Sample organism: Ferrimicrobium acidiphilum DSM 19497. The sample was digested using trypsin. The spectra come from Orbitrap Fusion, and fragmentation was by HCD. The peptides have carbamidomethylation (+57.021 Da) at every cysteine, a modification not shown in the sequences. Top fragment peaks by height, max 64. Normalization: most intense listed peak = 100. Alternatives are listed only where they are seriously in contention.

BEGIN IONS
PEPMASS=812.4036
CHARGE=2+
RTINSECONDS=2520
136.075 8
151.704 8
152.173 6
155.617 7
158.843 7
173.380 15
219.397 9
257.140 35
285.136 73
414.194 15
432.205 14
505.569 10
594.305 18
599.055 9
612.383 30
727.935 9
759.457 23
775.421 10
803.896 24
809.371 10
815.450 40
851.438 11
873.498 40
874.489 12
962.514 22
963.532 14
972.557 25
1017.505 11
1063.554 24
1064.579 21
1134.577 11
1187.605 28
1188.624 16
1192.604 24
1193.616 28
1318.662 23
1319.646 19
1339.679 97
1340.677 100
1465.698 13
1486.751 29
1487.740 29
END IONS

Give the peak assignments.
815.450 -> y(7) | 962.514 -> y(8) +F | 1063.554 -> y(9) +T | 1192.604 -> y(10) +E | 1339.679 -> y(11) +F | 1486.751 -> y(12) +F | 285.136 -> b(2) +HF | 432.205 -> b(3) +F | 809.371 -> b(6) +ETF | 414.194 -> b(3)-18 | 257.140 -> a(2) | 803.896 -> p-17^2 | 1193.616 -> y(10) iso1 | 1340.677 -> y(11) iso1

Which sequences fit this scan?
{"HFFETFPMLEGIR": 0.99}

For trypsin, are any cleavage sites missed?
Missed sites: 0.